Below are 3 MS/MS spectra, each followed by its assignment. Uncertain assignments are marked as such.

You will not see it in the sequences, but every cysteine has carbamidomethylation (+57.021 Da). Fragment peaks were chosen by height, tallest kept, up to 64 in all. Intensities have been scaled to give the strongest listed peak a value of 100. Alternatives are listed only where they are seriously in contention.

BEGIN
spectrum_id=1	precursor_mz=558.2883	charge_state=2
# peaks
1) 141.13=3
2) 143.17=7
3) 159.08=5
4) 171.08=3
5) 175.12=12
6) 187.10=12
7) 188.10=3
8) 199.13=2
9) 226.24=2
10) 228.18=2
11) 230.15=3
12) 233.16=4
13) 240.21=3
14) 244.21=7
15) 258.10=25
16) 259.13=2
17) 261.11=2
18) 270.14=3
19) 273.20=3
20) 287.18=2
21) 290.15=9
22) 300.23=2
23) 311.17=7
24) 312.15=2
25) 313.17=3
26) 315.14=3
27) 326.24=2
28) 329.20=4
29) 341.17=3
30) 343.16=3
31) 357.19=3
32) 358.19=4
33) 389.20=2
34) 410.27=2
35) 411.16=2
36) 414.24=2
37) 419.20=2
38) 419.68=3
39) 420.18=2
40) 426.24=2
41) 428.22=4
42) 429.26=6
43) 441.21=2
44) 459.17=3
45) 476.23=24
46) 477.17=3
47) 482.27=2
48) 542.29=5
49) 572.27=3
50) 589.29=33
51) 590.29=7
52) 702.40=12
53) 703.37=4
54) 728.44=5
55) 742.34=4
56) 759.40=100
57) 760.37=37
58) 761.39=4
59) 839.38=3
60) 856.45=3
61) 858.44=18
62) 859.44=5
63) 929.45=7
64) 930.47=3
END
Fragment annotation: [(759.40, "y7"), (760.37, "y7 13C"), (589.29, "y5"), (258.10, "b3"), (476.23, "y4"), (858.44, "y8"), (187.10, "b2"), (702.40, "y6"), (175.12, "y1"), (290.15, "y2"), (590.29, "y5 13C"), (929.45, "y9"), (859.44, "y8 13C"), (159.08, "a2"), (703.37, "y6 13C"), (742.34, "y7-NH3"), (329.20, "a4"), (230.15, "a3"), (477.17, "y4 13C"), (459.17, "y4-NH3"), (357.19, "b4"), (273.20, "y2-NH3"), (930.47, "y9 13C"), (572.27, "y5-NH3"), (414.24, "b5"), (419.20, "y3")]
Possible sequences:
#1 ADAVGLLGEDR (prob. 99%)
Bond coverage: 9 of 10
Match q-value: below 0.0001
Protein match: FeMo cofactor biosynthesis protein NifB (Tery_4133, Q10X83)
Observed mass: 1114.562 Da

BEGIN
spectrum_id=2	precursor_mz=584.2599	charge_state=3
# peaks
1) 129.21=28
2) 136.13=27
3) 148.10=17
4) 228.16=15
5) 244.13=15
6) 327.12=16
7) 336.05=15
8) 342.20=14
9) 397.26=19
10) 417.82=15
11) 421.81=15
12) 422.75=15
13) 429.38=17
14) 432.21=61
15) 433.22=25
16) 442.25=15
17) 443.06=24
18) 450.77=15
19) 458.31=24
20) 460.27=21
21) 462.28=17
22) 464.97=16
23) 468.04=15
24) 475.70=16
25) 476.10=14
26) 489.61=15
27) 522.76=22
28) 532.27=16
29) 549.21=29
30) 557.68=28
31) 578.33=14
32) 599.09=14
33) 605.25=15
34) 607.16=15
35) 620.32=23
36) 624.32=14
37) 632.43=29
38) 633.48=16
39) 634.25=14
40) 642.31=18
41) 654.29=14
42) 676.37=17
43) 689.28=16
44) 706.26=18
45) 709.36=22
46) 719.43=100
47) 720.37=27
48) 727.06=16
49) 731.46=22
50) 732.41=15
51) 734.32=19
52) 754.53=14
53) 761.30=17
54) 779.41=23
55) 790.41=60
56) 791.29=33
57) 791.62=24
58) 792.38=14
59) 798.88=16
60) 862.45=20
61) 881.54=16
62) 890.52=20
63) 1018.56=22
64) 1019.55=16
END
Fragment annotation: [(719.43, "y6"), (432.21, "y3"), (790.41, "y7"), (791.29, "y7 13C"), (632.43, "y5"), (720.37, "y6 13C"), (433.22, "y3 13C"), (1018.56, "y9"), (633.48, "y5 13C"), (1019.55, "y9 13C"), (605.25, "b6"), (578.33, "prec-H2O^3")]
Possible sequences:
#1 GCGSNEQEVASSIQER (prob. 99%)
Bond coverage: 6 of 15
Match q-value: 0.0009
Protein match: FeMo cofactor biosynthesis protein NifB (Tery_4133, Q10X83)
Observed mass: 1749.758 Da

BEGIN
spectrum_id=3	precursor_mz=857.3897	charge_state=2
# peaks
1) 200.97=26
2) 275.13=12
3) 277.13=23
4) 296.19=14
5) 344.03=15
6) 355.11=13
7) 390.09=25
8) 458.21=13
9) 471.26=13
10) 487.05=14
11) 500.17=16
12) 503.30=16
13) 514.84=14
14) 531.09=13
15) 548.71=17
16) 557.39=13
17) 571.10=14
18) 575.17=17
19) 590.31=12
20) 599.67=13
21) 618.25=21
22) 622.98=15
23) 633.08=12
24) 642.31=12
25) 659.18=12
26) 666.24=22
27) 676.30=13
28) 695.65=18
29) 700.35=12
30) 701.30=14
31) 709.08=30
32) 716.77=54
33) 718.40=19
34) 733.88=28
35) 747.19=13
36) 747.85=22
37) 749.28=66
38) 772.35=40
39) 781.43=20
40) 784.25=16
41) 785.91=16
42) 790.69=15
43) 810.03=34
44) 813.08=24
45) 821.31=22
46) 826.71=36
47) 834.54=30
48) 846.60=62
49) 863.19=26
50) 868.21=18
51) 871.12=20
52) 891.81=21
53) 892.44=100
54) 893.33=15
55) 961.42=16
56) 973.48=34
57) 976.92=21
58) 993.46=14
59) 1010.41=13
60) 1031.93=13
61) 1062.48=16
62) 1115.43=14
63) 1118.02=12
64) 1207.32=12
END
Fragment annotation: [(892.44, "y7"), (200.97, "b2"), (666.24, "y5"), (503.30, "y4"), (893.33, "y7 13C"), (993.46, "y8"), (296.19, "b3-H2O"), (590.31, "b5"), (275.13, "y2")]
Possible sequences:
#1 EAIM(ox)EMTPEYDLQK (prob. 65%)
#2 EAIMEM(ox)TPEYDLQK (prob. 30%)
The peaks do not settle the modification site.
Protein match: FeMo cofactor biosynthesis protein NifB (Tery_4133, Q10X83)
Observed mass: 1712.765 Da

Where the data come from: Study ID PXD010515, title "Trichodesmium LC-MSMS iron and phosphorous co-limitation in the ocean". The sample is from Trichodesmium erythraeum IMS101. Sample conditions: strain: IMS101. The proteins had been digested by trypsin. MS/MS acquired on Orbitrap Fusion. Fragments were measured at unit resolution, so match them within 0.5 m/z.